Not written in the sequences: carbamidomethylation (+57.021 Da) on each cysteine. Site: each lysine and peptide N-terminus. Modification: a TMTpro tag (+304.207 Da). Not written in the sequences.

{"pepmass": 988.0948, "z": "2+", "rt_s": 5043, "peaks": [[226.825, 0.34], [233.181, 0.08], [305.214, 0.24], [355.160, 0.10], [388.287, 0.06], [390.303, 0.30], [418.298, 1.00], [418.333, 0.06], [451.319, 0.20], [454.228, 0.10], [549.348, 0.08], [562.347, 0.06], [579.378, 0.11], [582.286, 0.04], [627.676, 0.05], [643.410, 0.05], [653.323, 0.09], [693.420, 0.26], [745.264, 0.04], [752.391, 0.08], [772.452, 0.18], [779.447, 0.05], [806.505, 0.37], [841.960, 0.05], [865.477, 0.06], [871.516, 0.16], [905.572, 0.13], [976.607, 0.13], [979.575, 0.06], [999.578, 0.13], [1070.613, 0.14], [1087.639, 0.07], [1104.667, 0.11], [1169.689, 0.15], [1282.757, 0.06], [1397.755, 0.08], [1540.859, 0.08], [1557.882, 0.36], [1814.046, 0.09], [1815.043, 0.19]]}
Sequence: LPQEVQAVLNQK (prob. 0.99)
Chemical formula: C76[13C]14H153N19[15N]4O25; Precursor mass error: -0.4 ppm; Explained intensity: 79%; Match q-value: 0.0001; Precursor neutral mass: 1974.175 Da; Stretches of unproven order: P2-Q3
Explained peaks:
mz,ion
305.214,tag ion
355.160,PQE internal
390.303,a(1)
418.298,b(1)
451.319,y(1)
454.228,PQEV internal
562.347,y(2)-NH3
579.378,y(2)
582.286,PQEVQ internal
643.410,b(3)
653.323,PQEVQA internal
693.420,y(3)
772.452,b(4)
779.447,y(11)++
806.505,y(4)
871.516,b(5)
905.572,y(5)
976.607,y(6)
979.575,p-NH3++
999.578,b(6)
1070.613,b(7)
1087.639,y(7)-NH3
1104.667,y(7)
1169.689,b(8)
1282.757,b(9)
1540.859,y(11)-NH3
1557.882,y(11)

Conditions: Enzymatic digestion was performed using trypsin. Which instrument? Orbitrap Fusion Lumos.